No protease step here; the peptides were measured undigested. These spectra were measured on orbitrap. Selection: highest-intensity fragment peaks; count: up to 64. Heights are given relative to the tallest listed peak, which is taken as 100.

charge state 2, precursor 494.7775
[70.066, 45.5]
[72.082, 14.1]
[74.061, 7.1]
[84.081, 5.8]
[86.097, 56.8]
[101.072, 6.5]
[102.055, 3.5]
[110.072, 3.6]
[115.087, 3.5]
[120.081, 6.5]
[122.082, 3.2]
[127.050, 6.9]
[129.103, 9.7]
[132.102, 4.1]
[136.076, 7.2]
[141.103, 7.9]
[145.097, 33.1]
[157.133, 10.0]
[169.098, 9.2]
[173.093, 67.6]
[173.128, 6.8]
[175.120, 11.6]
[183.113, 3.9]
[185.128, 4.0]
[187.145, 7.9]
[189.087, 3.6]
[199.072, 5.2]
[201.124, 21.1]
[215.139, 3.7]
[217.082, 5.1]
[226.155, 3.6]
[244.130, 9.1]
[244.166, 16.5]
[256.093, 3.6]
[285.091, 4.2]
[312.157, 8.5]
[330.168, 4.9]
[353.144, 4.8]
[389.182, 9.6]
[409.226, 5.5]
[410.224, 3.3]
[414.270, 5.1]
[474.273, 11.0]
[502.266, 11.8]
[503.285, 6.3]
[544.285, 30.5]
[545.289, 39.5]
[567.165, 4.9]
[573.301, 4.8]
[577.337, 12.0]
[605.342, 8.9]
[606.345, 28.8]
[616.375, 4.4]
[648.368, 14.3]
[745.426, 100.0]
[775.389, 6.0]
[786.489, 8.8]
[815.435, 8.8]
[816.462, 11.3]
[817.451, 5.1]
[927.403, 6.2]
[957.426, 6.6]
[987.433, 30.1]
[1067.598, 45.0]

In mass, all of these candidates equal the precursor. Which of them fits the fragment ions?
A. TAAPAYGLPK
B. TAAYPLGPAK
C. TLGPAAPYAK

Select A (TAAPAYGLPK).

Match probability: 0.99
Labelled peaks: 244.166: y2, 414.270: y4, 577.337: y5, 648.368: y6, 745.426: y7, 816.462: y8, 173.093: b2, 244.130: b3, 129.103: y1-H2O, 226.155: y2-H2O, 74.061: a1, 145.097: a2, 141.103: internal AP-CO, 169.098: internal AP, 389.182: internal PAYG, 502.266: internal PAYGL, 70.066: Imm-P, 84.081: Imm-K-NH3, 86.097: Imm-L/I, 136.076: Imm-Y